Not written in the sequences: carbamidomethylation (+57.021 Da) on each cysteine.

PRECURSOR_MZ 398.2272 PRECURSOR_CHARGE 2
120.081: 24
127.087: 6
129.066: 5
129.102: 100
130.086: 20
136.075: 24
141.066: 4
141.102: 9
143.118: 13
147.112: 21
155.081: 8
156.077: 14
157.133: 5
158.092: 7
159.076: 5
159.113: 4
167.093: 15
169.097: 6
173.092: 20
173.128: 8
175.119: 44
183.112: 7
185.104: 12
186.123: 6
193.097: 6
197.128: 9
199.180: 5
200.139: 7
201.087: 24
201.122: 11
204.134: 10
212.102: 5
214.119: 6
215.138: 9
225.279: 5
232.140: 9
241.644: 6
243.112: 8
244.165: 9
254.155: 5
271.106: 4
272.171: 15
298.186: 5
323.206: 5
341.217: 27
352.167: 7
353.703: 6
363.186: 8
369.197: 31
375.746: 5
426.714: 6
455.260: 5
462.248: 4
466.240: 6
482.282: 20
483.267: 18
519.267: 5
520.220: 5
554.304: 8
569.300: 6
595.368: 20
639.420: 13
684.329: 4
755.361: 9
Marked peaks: 175.119 -> y1, 232.140 -> y2, 369.197 -> y3, 482.282 -> y4, 241.644 -> y4++, 595.368 -> y5, 298.186 -> y5++, 201.087 -> b2, 158.092 -> y1-NH3, 353.703 -> y6-H2O++, 173.092 -> a2
Match: AELIHGR, high, 98%
Modifications: none
Calculated mass: 794.4399 Da
Error: -0.0 ppm
Intensity explained: 25%
Bond coverage: 5 of 6
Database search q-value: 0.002
Measured neutral mass: 794.440 Da
Order not fixed by the main ion series: A1-E2

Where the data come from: Sample from Arabidopsis thaliana. Conditions of this sample: material: anthers; time: flower stage 12-15; extract: immunoprecipitate. The digest was prepared with trypsin. Note that the data were acquired on LTQ with HCD fragmentation.